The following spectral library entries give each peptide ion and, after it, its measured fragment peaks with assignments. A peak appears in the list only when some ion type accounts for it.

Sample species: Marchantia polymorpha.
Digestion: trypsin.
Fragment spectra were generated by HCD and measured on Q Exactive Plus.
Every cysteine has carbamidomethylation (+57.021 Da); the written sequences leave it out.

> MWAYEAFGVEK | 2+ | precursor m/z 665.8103
(102.055,72) imm. E
(104.053,401) imm. M
(120.081,110) imm. F
(129.102,166) y1-H2O
(130.086,40) y1-NH3
(136.075,185) imm. Y
(147.112,114) y1
(159.091,215) imm. W
(258.147,50) y2-H2O
(276.156,75) y2
(290.132,1000) a2
(318.127,477) b2
(364.150,76) int(AYE)
(375.221,44) y3
(389.163,197) b3
(432.245,187) y4
(435.189,49) int(AYEA)
(579.315,157) y5
(650.350,217) y6
(761.386,42) y7-H2O
(779.392,198) y7
(942.454,404) y8
(1013.492,775) y9
(1199.570,99) y10
Confidence: 99%

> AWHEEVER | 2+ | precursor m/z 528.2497
(110.071,372) imm. H
(159.091,73) imm. W
(175.119,220) y1
(230.129,141) a2
(258.123,47) b2
(267.109,91) int(HE)
(395.183,112) b3
(399.690,1000) y6 2+
(403.230,67) y3
(484.217,102) y7-NH3 2+
(492.728,103) y7 2+
(524.227,32) b4
(532.272,136) y4
(661.314,410) y5
(798.373,411) y6
Confidence: 99%

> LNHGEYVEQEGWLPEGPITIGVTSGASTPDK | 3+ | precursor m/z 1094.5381
(136.075,70) imm. Y
(147.112,54) y1
(155.081,46) int(GP)
(159.091,388) imm. W
(199.107,60) int(TP)
(227.102,130) int(PE)
(244.106,47) int(GW)
(258.108,55) int(EQ)
(284.123,211) int(PEG)
(359.191,289) y3
(460.238,63) y4
(494.260,175) int(PEGPI)
(547.270,74) y5
(551.254,51) b5
(595.308,96) int(PEGPIT)
(600.269,53) b10 2+
(628.777,110) b11 2+
(675.328,91) y7
(714.317,117) b6
(721.818,194) b12 2+
(762.364,116) y8
(778.358,109) b13 2+
(813.387,157) b7
(854.931,53) y18-H2O 2+
(863.409,248) y9
(863.943,1000) y18 2+
(920.486,183) y19 2+
(942.431,127) b8
(962.484,92) y10
(1019.497,641) y11
(1070.489,105) b9
(1132.578,244) y12
(1199.528,129) b10
(1233.628,278) y13
(1256.547,251) b11
(1414.634,79) a12
(1442.627,330) b12
(1500.782,168) y16
(1538.688,54) b13-NH3
(1555.714,635) b13
(1726.880,565) y18
Confidence: 99%

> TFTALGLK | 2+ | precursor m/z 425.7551
(120.081,231) imm. F
(129.102,97) y1-H2O
(130.086,53) y1-NH3
(145.097,15) int(TA-CO)
(147.113,90) y1
(173.092,37) int(TA)
(221.128,1000) a2
(231.113,17) b2-H2O
(242.151,20) int(ALG)
(249.123,126) b2
(260.196,41) y2
(317.218,129) y3
(332.160,12) b3-H2O
(343.197,85) int(TALG)
(350.171,10) b3
(355.233,10) int(ALGL)
(366.225,40) y7-H2O 2+
(416.749,41) p-H2O 2+
(430.302,118) y4
(501.338,120) y5
(584.372,24) y6-H2O
(602.386,630) y6
(731.440,43) y7-H2O
(749.453,82) y7
Confidence: 99%